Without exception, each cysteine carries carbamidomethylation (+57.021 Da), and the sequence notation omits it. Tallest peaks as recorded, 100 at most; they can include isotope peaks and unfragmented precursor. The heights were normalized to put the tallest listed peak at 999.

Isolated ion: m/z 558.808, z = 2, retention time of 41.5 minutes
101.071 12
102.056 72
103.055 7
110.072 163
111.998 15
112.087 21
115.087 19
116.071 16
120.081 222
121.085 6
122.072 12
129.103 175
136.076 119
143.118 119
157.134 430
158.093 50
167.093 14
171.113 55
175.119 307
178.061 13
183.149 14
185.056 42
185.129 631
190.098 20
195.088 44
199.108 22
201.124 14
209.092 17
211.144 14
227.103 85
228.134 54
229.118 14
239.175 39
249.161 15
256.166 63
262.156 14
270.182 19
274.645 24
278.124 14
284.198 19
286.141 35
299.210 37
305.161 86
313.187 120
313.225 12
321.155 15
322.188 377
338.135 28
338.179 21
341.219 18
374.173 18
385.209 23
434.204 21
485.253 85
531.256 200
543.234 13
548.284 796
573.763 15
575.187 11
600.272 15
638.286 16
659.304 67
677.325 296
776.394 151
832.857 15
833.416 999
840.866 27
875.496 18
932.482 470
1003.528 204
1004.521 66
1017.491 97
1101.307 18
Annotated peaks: 175.12 y1, 322.19 y2, 548.28 y4, 677.33 y5, 776.39 y6, 833.42 y7, 932.48 y8, 1003.53 y9, 185.13 b2, 284.20 b3, 341.22 b4, 158.09 y1-NH3, 305.16 y2-NH3, 434.20 y3-NH3, 531.26 y4-NH3, 157.13 a2, 313.23 a4, 143.12 internal-AV-CO, 171.11 internal-AV, 199.11 internal-EP-CO, 201.12 internal-VE-CO, 209.09 internal-EP-H2O, 227.10 internal-EP, 228.13 internal-AVG, 229.12 internal-VE, 256.17 internal-VGV, 286.14 internal-GVE, 374.17 internal-PEF, 385.21 internal-VGVE, 102.06 Imm-E, 112.09 Imm-R-NH3, 120.08 Imm-F, 121.09 Imm-F M+1
Interpretation: IAVGVEPEFR (almost certain)
Mods: none | Monoisotopic mass: 1115.5975 Da | Share of listed intensity explained: 80% | Bond coverage: 8 of 9 | Protein match: Trypsin domain-containing protein (TPE_2799, S6A5D3) | Order not shown by the fragments: P7-E8

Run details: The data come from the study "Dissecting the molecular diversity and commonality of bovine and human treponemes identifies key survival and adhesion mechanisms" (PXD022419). Protease used: trypsin. Acquired on Q Exactive.